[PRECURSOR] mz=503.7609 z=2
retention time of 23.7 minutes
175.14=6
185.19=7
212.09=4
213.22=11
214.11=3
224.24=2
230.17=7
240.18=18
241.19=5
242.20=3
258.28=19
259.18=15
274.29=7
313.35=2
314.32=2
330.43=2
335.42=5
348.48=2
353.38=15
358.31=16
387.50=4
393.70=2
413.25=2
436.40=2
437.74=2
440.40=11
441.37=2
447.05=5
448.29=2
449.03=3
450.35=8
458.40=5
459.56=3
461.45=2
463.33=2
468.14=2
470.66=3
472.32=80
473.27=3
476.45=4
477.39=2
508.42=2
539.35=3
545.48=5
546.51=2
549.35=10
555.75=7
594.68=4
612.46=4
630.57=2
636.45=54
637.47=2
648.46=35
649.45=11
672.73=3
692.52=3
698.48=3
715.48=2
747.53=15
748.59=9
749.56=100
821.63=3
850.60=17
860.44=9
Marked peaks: 335.42 is y3+, 450.35 is y4+, 549.35 is y5+, 636.45 is y6+, 749.56 is y7+, 850.60 is y8+, 258.28 is b2+, 458.40 is b4+, 860.44 is b8+, 240.18 is b2-H2O+, 353.38 is b3-H2O+, 440.40 is b4-H2O+, 539.35 is b5-H2O+, 441.37 is b4-H2O+ iso1, 637.47 is y6+ iso1
Match: (cam)-VTISVDTSK
Probability correct: 80%

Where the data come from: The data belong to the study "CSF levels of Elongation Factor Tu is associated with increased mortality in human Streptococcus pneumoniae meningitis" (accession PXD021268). Species sampled: Homo sapiens. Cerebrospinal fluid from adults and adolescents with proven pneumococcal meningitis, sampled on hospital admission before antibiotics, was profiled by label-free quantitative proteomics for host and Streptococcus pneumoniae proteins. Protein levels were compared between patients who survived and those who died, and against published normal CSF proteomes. Protein cleavage by trypsin. Instrument: LTQ Orbitrap; fragmentation: CID. Fragment m/z values are accurate only to about 0.5.